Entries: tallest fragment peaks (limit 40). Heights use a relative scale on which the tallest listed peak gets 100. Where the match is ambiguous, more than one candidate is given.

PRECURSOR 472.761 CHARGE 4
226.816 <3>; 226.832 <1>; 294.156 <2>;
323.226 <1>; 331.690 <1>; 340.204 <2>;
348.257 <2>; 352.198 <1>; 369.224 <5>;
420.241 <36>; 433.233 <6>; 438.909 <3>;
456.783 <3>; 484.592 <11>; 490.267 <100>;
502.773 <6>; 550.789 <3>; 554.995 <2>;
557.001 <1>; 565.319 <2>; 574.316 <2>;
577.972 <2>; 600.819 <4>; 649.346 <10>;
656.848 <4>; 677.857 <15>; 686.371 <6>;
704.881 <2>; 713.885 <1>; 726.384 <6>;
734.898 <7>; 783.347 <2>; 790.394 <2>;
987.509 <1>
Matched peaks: y3 (369.224), y6++ (340.204), y9++ (502.773), y12+++ (438.909), y13++ (686.371), y14++ (734.898), y14+++ (490.267), b1 (420.241), b3 (574.316), y3-NH3 (352.198), y5-NH3 (565.319), y6-NH3++ (331.690), y9-NH3 (987.509), y11-NH3++ (600.819), y12-NH3++ (649.346), y13-NH3++ (677.857), y14-NH3++ (726.384)
Top candidate: [TMTpro]-DPGPGRPNNPGRPPR
Assignment confidence: probable
Other candidates: none found
PTMs: a TMTpro tag on the N-terminus
Molecular formula: C74[13C]7H131N27[15N]2O23
From protein: Putative secreted protein (Bd2850, Q6MJD0)
Position in protein: 261-275
Protein's organism: Bdellovibrio bacteriovorus
Precursor neutral mass: 1887.015 Da
Stretches of unproven order: P4-R6, P7-N9, P10-R12, P13-R15

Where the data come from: Sample source (organism): Bdellovibrio bacteriovorus HD100. Conditions of this sample: strain: HD100 and K-12 MG1655; material: cell pellet; genotype: wild type; medium: Ca/HEPES buffer. Protease: trypsin. Instrument | Orbitrap Fusion Lumos.